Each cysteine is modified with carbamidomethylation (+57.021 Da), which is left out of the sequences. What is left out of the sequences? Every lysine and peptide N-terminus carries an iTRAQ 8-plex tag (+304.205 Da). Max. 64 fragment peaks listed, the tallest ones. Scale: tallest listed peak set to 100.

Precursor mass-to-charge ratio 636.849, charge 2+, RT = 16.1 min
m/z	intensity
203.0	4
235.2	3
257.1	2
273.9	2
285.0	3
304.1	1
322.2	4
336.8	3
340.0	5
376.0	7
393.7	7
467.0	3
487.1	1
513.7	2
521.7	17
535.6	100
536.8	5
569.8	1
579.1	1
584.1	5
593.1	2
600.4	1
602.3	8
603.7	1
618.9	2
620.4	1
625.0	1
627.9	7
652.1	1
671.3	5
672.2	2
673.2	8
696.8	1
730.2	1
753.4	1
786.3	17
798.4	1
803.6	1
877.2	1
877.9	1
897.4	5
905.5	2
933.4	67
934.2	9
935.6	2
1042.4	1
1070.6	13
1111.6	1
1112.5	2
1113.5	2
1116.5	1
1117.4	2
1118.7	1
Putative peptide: APEALFHPS
Probability correct: 0.99
Modifications: only the fixed ones | Intensity explained: 75% | Bonds covered: 6 of 8 | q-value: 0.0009 | Protein match: Actin (ACT1, P60010) | Species: Saccharomyces cerevisiae | Measured neutral mass: 1271.683 Da
Peak labels:
y2 203.0
y4-H2O^2 235.2
y3-H2O 322.2
y3 340.0
b1 376.0
b7^2 535.6
b3 602.3
parent-H2O^2 627.9
y6 671.3
y6 iso1 672.2
b4 673.2
b5 786.3
y8 897.4
b6 933.4
b6 iso1 934.2
b7 1070.6

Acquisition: Organism(s): Saccharomyces cerevisiae. The study presents a quality control platform for isobaric-tag (TMTpro) quantification built on a Triple Knock-Out yeast digest standard, in which knockout channels reveal ratio compression from ion interference. Labelled standard digests are acquired with different acquisition methods to compare interference and instrument performance. Digestion enzyme: trypsin. Note that fragmentation was by CID. Fragment m/z values are accurate only to about 0.5.